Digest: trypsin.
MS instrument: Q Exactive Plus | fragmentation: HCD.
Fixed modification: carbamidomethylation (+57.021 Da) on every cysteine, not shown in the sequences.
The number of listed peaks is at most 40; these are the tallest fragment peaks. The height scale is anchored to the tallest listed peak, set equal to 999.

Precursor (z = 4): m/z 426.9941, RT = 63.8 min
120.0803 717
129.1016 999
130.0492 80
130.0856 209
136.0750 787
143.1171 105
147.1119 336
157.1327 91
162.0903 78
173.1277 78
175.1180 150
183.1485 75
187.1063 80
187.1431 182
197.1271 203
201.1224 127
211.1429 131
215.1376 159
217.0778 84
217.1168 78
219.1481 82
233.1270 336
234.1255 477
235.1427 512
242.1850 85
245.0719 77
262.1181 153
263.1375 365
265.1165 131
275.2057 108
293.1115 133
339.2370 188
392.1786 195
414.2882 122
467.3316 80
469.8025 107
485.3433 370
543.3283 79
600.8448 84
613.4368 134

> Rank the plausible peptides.
1. VYELDEETLKPLKK	0.90

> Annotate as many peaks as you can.
129.1016 is y1-H2O, 130.0856 is y1-NH3, 136.0750 is immonium Y, 147.1119 is y1, 235.1427 is a2, 263.1375 is b2, 275.2057 is y2, 339.2370 is internal LKP, 392.1786 is b3, 414.2882 is y7 2+, 467.3316 is y4-H2O, 469.8025 is y8-H2O 2+, 485.3433 is y4, 543.3283 is y9 2+, 600.8448 is y10 2+, 613.4368 is y5